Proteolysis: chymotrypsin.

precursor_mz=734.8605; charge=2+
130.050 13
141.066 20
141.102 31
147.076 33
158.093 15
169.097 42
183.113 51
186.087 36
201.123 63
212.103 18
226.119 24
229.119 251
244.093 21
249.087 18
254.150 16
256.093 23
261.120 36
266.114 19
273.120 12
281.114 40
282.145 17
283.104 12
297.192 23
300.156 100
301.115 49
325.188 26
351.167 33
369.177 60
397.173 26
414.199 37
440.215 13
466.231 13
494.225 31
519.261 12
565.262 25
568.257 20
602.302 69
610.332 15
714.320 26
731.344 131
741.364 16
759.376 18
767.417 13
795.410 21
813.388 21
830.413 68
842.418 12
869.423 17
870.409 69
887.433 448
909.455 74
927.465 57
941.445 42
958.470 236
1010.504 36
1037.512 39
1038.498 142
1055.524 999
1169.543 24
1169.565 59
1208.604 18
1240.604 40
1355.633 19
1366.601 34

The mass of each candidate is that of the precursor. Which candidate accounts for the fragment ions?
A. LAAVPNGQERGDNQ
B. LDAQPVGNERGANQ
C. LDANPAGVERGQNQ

Pick C, LDANPAGVERGQNQ.

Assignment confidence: 99%
Peak annotations: [(147.08, "y1"), (261.12, "y2"), (602.30, "y5"), (731.34, "y6"), (830.41, "y7"), (887.43, "y8"), (958.47, "y9"), (1055.52, "y10"), (1169.57, "y11"), (1240.60, "y12"), (1355.63, "y13"), (229.12, "b2"), (300.16, "b3"), (414.20, "b4"), (1208.60, "b12"), (130.05, "y1-NH3"), (244.09, "y2-NH3"), (714.32, "y6-NH3"), (813.39, "y7-NH3"), (869.42, "y8-H2O"), (870.41, "y8-NH3"), (941.45, "y9-NH3"), (1037.51, "y10-H2O"), (1038.50, "y10-NH3"), (519.26, "y10-H2O^2"), (282.15, "b3-H2O"), (397.17, "b4-NH3"), (494.23, "b5-NH3"), (565.26, "b6-NH3"), (201.12, "a2"), (141.10, "PA-CO internal"), (158.09, "AN-CO internal"), (169.10, "PA internal"), (186.09, "AN internal"), (212.10, "NP internal"), (226.12, "PAG internal"), (301.12, "DAN internal"), (325.19, "PAGV internal"), (610.33, "PAGVER internal")]